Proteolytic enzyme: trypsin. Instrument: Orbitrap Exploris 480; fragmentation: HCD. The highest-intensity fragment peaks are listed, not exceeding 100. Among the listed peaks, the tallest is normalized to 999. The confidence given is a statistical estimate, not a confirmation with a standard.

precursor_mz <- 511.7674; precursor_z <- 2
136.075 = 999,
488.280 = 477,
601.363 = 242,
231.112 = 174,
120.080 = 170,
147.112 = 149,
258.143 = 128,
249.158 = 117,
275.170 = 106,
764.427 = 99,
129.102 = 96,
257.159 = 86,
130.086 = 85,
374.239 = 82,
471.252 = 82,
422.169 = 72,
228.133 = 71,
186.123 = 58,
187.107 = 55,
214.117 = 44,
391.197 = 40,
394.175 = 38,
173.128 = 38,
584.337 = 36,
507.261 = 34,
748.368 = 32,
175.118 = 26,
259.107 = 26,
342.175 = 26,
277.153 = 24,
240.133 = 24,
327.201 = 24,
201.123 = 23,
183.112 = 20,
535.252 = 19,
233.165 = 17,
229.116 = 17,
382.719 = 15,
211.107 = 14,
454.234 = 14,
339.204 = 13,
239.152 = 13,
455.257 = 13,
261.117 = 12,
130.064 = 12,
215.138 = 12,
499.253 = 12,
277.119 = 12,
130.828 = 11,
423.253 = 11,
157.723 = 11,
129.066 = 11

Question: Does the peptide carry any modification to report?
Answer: Modified: yes (cyclisation to pyroglutamate on the N-terminus).

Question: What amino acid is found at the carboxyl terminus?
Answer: K, lysine.

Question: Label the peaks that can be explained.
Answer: 147.112 = y1 | 275.170 = y2 | 374.239 = y3 | 488.280 = y4 | 601.363 = y5 | 764.427 = y6 | 382.719 = y6++ | 259.107 = b2 | 422.169 = b3 | 535.252 = b4 | 748.368 = b6 | 129.102 = y1-H2O | 130.086 = y1-NH3 | 257.159 = y2-H2O | 258.143 = y2-NH3 | 471.252 = y4-NH3 | 584.337 = y5-NH3 | 231.112 = a2 | 394.175 = a3 | 507.261 = a4 | 186.123 = internal NV-CO | 214.117 = internal NV | 228.133 = internal IN | 249.158 = internal YI-CO | 277.153 = internal YI | 327.201 = internal INV | 342.175 = internal NVQ | 391.197 = internal YIN | 455.257 = internal INVQ | 120.080 = imm(F) | 136.075 = imm(Y)

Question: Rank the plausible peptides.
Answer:
1. [-17.0265]-QFYINVQK (confidence 0.99)

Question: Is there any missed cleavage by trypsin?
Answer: No missed cleavages.

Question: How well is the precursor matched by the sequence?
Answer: The calculated m/z is 511.7689, so the error is -3.0 ppm.

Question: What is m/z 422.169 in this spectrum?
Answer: The ion at m/z 422.169 is b3, corresponding to the first 3 residues (QFY), charge 1+.

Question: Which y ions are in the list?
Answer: y1, y2, y3, y4, y5 and y6.